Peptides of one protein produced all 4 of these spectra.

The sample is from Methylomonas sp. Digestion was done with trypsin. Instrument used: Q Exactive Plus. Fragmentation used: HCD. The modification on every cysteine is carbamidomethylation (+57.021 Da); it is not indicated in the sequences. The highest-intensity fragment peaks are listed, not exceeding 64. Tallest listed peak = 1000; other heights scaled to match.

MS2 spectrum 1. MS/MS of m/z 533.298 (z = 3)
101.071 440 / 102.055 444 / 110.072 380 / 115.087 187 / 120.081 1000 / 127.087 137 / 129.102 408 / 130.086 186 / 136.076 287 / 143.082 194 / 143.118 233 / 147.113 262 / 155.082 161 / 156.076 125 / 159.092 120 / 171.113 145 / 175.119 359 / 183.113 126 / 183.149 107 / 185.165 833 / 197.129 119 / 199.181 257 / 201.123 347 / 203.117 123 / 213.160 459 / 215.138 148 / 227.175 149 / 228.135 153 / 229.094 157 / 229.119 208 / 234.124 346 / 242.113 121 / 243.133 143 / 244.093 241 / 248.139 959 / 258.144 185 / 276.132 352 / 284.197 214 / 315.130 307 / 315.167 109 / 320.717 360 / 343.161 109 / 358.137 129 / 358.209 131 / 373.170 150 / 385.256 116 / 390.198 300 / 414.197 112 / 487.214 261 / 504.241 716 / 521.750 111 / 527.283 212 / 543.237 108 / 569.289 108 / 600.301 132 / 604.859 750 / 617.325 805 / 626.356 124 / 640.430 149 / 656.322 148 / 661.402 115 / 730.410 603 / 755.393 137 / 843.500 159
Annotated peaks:
- 147.113: y1 +K
- 390.198: y3 +NE
- 504.241: y4 +N
- 617.325: y5 +I
- 730.410: y6 +L
- 843.500: y7 +I
- 213.160: b2 +LV
- 284.197: b3 +A
- 527.283: b6 +AGD
- 626.356: b7 +V
- 755.393: b8 +E
- 129.102: y1-H2O
- 130.086: y1-NH3
- 258.144: y2-H2O
- 373.170: y3-NH3
- 487.214: y4-NH3
- 600.301: y5-NH3
- 185.165: a2
- 244.093: int. AGD
- 315.130: int. AAGD
- 343.161: int. AGDV
- 358.137: int. NNE
- 102.055: imm(E)
Putative peptide: LVAAGDVEILINNEK
Estimated probability: 99%

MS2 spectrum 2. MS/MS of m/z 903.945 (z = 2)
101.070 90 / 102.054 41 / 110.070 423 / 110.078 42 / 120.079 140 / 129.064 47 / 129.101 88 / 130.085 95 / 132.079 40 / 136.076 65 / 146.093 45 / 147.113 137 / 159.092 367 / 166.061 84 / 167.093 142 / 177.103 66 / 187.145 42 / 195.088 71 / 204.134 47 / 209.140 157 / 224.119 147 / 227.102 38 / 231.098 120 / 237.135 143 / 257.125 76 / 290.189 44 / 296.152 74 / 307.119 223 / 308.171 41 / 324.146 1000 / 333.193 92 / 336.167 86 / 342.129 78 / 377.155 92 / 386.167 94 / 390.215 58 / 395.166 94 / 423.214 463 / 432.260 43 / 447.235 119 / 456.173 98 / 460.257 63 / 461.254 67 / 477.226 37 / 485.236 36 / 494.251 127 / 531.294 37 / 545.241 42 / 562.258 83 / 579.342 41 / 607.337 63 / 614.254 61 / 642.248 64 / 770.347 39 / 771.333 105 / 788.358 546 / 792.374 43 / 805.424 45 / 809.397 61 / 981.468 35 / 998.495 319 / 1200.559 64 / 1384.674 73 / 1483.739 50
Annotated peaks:
- 147.113: y1 +K
- 333.193: y2 +W
- 447.235: y3 +N
- 562.258: y4 +D
- 788.358: y6 +PE
- 998.495: y8 +PL
- 1200.559: y10 +SD
- 1384.674: y12 +AL
- 1483.739: y13 +V
- 324.146: b2 +WH
- 423.214: b3 +V
- 494.251: b4 +A
- 607.337: b5 +L
- 809.397: b7 +SD
- 129.101: y1-H2O
- 130.085: y1-NH3
- 545.241: y4-NH3
- 770.347: y6-H2O
- 771.333: y6-NH3
- 981.468: y8-NH3
- 296.152: a2
- 579.342: a5
- 209.140: int. HV-CO
- 227.102: int. PE
- 237.135: int. HV
- 308.171: int. HVA
- 342.129: int. PED
- 456.173: int. PEDN
- 642.248: int. PEDNW
- 102.054: imm(E)
- 110.070: imm(H)
- 159.092: imm(W)
Putative peptide: WHVALSDPLPEDNWK
Estimated probability: 99%

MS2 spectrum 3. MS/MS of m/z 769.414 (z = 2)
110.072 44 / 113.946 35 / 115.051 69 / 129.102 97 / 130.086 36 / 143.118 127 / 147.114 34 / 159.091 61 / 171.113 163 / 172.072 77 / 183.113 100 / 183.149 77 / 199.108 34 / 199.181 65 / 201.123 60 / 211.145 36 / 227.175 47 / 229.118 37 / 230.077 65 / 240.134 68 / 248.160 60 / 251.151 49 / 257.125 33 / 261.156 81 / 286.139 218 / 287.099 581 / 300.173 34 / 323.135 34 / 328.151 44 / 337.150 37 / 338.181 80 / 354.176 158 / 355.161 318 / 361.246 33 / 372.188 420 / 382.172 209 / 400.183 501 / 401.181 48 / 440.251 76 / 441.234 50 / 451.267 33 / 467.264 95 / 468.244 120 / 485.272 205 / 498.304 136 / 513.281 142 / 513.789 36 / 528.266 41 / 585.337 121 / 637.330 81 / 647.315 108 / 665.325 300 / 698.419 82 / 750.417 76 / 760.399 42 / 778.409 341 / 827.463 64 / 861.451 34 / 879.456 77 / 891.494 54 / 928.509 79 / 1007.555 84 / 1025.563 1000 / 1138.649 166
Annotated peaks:
- 147.114: y1 +K
- 248.160: y2 +T
- 361.246: y3 +I
- 498.304: y4 +H
- 585.337: y5 +S
- 698.419: y6 +L
- 827.463: y7 +E
- 928.509: y8 +T
- 1025.563: y9 +P
- 513.281: y9^2
- 1138.649: y10 +L
- 115.051: b2 +GG
- 172.072: b3 +G
- 287.099: b4 +D
- 400.183: b5 +I
- 129.102: y1-H2O
- 130.086: y1-NH3
- 1007.555: y9-H2O
- 382.172: b5-H2O
- 372.188: a5
- 171.113: int. PT-CO
- 183.113: int. LS-H2O
- 183.149: int. LP-CO
- 199.108: int. PT
- 199.181: int. IL-CO
- 201.123: int. LS
- 211.145: int. LP
- 227.175: int. IL
- 229.118: int. DI
- 230.077: int. GGD
- 251.151: int. HI
- 286.139: int. GDI
- 328.151: int. PTE
- 338.181: int. LSH
- 441.234: int. LPTE
- 451.267: int. LSHI
- 528.266: int. PTELS
- 665.325: int. PTELSH
- 110.072: imm(H)
Putative peptide: GGGDILPTELSHITK
Estimated probability: 99%

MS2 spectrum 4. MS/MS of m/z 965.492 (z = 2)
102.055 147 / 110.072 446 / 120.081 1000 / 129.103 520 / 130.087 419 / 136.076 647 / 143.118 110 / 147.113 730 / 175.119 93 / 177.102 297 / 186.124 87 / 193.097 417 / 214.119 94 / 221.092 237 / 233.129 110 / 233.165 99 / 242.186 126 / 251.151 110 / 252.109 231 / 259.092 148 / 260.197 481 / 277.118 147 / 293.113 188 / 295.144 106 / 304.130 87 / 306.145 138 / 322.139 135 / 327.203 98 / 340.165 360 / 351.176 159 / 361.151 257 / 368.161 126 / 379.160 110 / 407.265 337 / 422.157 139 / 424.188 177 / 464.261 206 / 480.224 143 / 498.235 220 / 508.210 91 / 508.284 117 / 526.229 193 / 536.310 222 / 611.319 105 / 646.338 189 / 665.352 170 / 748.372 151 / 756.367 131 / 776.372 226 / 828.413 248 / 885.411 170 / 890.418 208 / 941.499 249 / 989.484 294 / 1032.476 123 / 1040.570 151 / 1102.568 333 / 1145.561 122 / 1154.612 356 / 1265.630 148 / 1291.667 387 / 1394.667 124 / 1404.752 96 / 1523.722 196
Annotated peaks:
- 147.113: y1 +K
- 260.197: y2 +L
- 407.265: y3 +F
- 536.310: y4 +E
- 665.352: y5 +E
- 828.413: y6 +Y
- 941.499: y7 +L
- 1040.570: y8 +V
- 1154.612: y9 +N
- 1291.667: y10 +H
- 646.338: y10^2
- 1404.752: y11 +I
- 221.092: b2 +GY
- 322.139: b3 +T
- 379.160: b4 +G
- 526.229: b5 +F
- 776.372: b7 +IH
- 890.418: b8 +N
- 989.484: b9 +V
- 1102.568: b10 +L
- 1265.630: b11 +Y
- 1394.667: b12 +E
- 1523.722: b13 +E
- 129.103: y1-H2O
- 130.087: y1-NH3
- 242.186: y2-H2O
- 304.130: b3-H2O
- 361.151: b4-H2O
- 193.097: a2
- 498.235: a5
- 748.372: a7
- 186.124: int. NV-CO
- 214.119: int. NV
- 251.151: int. IH
- 252.109: int. HN
- 259.092: int. EE
- 277.118: int. EF
- 293.113: int. YE
- 306.145: int. TGF
- 327.203: int. NVL
- 351.176: int. HNV
- 422.157: int. YEE
- 464.261: int. IHNV
- 102.055: imm(E)
- 110.072: imm(H)
- 120.081: imm(F)
- 136.076: imm(Y)
Putative peptide: GYTGFIHNVLYEEFLK
Estimated probability: 99%

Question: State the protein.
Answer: Na(+)-translocating NADH-quinone reductase subunit F (nqrF, A0AA91DFC9, Methylomonas koyamae).

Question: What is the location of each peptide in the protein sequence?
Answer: LVAAGDVEILINNEK (29-43), GGGDILPTELSHITK (84-98), WHVALSDPLPEDNWK (333-347), GYTGFIHNVLYEEFLK (348-363).

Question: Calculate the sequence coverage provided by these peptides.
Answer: Residues covered: 61; residues in the protein: 406; coverage: 15%.